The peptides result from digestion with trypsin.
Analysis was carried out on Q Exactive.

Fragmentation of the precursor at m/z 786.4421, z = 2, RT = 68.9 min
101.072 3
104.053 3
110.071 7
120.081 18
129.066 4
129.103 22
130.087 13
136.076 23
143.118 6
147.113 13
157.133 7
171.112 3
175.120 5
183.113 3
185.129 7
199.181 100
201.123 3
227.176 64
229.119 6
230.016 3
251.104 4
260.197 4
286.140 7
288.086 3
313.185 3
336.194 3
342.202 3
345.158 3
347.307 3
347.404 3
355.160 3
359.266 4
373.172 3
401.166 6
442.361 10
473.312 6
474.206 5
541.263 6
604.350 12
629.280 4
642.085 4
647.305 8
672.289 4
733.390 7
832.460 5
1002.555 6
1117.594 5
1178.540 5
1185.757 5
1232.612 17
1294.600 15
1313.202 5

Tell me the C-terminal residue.
It is lysine (K).

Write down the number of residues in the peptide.
Residues: 14.

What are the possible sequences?
  ILIDDGLVEMNVLK (almost certain)

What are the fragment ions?
104.05 [imm M], 129.10 [y1-H2O], 130.09 [y1-NH3], 143.12 [int. GL-CO], 147.11 [y1], 171.11 [int. GL], 199.18 [a2], 201.12 [int. ID-CO], 227.18 [b2], 229.12 [int. ID], 260.20 [y2], 286.14 [int. DGL], 288.09 [int. DDG], 342.20 [int. LID], 345.16 [int. MNV], 359.27 [y3], 401.17 [int. IDDG], 473.31 [y4], 474.21 [int. VEMN], 604.35 [y5], 733.39 [y6], 832.46 [y7], 1117.59 [y10], 1232.61 [y11]

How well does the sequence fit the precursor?
The mass error is +3.6 ppm, as the calculated m/z is 786.4393.

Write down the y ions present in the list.
y1, y2, y3, y4, y5, y6, y7, y10 and y11.

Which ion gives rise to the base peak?
The signal at m/z 199.181 is annotated a2: the first 2 residues (IL), charge 1+, minus CO.